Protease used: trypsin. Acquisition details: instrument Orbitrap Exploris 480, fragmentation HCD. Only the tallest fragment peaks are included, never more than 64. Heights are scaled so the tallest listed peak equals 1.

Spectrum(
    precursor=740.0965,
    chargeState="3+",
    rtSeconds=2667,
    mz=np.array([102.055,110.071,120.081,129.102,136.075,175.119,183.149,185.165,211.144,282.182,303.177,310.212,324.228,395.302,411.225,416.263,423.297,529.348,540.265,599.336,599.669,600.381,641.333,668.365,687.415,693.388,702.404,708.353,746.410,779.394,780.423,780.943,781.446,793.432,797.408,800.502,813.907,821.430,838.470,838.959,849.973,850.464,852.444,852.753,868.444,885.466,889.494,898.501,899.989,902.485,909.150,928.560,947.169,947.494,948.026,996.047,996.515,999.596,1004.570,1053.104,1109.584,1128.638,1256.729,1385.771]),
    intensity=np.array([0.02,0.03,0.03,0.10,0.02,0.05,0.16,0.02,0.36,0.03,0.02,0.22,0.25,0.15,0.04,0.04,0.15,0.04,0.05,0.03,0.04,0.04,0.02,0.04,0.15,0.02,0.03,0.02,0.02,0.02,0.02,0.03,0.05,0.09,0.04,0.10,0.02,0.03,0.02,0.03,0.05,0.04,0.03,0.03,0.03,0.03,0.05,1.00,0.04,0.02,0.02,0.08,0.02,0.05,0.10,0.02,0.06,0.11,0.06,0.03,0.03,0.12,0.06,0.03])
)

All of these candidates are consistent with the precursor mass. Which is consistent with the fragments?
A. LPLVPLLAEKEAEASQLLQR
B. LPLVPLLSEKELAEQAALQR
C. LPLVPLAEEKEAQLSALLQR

Option C: LPLVPLAEEKEAQLSALLQR.

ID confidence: very strong, 99%
What each peak is: 898.501 = y16++; 211.144 = b2+; 324.228 = b3+; 310.212 = internal PLV; 183.149 = a2+; 687.415 = y6+; 395.302 = a4+; 423.297 = b4+; 1128.638 = y10+; 999.596 = y9+; 800.502 = y7+; 948.026 = y17++; 793.432 = y14++; 928.560 = y8+; 1004.570 = y18++; 1256.729 = y11+; 175.119 = y1+; 540.265 = internal PLAEE; 889.494 = y16-H2O++; 849.973 = y15++; 668.365 = internal PLAEEK; 600.381 = y5+; 529.348 = y4+; 416.263 = y3+; 411.225 = internal PLAE; 1385.771 = y12+; 1053.104 = y19++; 282.182 = internal PLA; 702.404 = y19+++; 303.177 = y2+; 693.388 = y12++; 102.055 = immonium E